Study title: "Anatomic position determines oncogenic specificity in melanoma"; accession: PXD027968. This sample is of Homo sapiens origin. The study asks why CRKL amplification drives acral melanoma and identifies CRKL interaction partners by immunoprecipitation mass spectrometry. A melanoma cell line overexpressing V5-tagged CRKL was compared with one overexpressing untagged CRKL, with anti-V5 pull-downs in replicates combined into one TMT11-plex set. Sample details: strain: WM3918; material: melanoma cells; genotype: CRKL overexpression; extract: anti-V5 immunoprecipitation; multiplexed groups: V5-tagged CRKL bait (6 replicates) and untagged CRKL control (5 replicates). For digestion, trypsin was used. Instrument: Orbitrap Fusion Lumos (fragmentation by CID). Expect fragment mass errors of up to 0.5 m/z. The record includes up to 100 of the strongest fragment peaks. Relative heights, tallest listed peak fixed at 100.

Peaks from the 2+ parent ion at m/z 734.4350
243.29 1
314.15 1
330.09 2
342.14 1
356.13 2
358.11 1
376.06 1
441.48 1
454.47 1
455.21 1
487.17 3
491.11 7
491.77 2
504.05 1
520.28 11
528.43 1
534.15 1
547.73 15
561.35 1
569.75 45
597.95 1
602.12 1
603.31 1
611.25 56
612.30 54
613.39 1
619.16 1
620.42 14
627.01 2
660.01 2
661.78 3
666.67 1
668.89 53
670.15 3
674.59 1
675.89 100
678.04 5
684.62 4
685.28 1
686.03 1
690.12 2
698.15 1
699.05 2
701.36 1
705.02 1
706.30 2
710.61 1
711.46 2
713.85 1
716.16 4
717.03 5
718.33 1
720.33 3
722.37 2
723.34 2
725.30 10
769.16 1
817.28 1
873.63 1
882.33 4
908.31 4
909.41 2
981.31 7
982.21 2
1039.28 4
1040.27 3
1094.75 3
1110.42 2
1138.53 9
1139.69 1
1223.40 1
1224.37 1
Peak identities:
mz,ion
487.17,y4
670.15,a4
725.30,prec-H2O(2+)
882.33,b6
981.31,b7
982.21,b7 13C
1094.75,b8
Proposed sequence: [TMT6plex]-QPENALVLELL [very likely]
Chemical formula: C64[13C]4H115N14[15N]O20
Mass error: +0.5 ppm
Backbone bonds with an ion: 3 of 10
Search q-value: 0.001
Protein's organism: Homo sapiens
Observed mass: 1466.855 Da